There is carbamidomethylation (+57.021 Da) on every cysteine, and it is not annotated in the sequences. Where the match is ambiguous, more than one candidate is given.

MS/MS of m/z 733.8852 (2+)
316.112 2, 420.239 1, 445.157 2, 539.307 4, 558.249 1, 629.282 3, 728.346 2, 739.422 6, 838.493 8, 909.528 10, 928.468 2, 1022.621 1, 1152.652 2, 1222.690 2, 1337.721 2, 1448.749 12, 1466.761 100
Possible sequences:
1. EDAELAVK(+72.02)HNIR (prob. 0.90)
Formula: C62H103N19O22; Matched intensity: 91%; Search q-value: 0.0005; From protein: 2-Hydroxyacid oxidase 2 (Hao2, Q9NYQ2); Position in protein: 230-241; Residues whose order the peaks leave open: H9-R12
Fragment annotation:
316.112 2 (b3), 420.239 1 (unknown), 445.157 2 (b4), 539.307 4 (y4), 558.249 1 (b5), 629.282 3 (b6), 728.346 2 (b7), 739.422 6 (y5), 838.493 8 (y6), 909.528 10 (y7), 928.468 2 (b8), 1022.621 1 (y8), 1152.652 2 (unknown), 1222.690 2 (y10), 1337.721 2 (y11), 1448.749 12 (unknown), 1466.761 100 (precursor)

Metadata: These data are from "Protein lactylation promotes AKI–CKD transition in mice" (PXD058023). Source species: Mus musculus. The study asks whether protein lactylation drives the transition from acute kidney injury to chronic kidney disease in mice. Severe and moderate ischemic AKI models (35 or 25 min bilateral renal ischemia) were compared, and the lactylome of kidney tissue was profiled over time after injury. Conditions of this sample: material: kidney. Digested with trypsin. For these measurements the instrument was timsTOF Pro. Processing: isotope clusters collapsed and converted to charge 1; other peaks left as measured.